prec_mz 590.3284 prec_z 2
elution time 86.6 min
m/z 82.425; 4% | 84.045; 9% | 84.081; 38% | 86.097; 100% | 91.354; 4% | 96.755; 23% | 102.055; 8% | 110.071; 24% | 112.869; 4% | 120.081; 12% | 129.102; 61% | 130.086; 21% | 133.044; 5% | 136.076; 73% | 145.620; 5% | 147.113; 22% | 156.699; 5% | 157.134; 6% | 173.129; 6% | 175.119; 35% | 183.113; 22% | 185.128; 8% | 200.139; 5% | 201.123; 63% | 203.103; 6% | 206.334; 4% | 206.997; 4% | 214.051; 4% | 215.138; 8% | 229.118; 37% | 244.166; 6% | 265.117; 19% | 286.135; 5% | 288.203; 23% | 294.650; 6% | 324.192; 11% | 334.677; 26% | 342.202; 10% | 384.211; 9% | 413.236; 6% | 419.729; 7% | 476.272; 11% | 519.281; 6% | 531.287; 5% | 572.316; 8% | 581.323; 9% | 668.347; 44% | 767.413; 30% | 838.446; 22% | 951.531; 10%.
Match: EVLAVHNELR (very high, 99%)
Calculated mass: 1178.6408 Da; Matched intensity: 57%; Cleavages seen: 7 of 9; Protein match: SCP domain-containing protein (TRIADDRAFT_51643, B3RKD7); Position in protein: 22-31
Ion assignments: 84.045 [imm(E-H2O)]; 86.097 [imm(L/I)]; 102.055 [a1]; 110.071 [imm(H)]; 157.134 [internal LA-CO]; 175.119 [y1]; 185.128 [internal LA]; 201.123 [a2]; 229.118 [b2]; 288.203 [y2]; 324.192 [b3-H2O]; 334.677 [y5(2+)]; 342.202 [b3]; 384.211 [y6(2+)]; 413.236 [b4]; 419.729 [y7(2+)]; 476.272 [y8(2+)]; 531.287 [y4]; 581.323 [precursor-H2O(2+)]; 668.347 [y5]; 767.413 [y6]; 838.446 [y7]; 951.531 [y8]

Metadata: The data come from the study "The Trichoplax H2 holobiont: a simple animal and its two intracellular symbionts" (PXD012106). Species sampled: Trichoplax sp. H2. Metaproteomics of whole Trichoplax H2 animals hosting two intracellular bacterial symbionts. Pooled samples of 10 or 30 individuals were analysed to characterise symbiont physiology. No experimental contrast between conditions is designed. Recorded for this sample: material: whole animals. Proteolytic enzyme: trypsin. Fragment spectra were generated by HCD and measured on Q Exactive.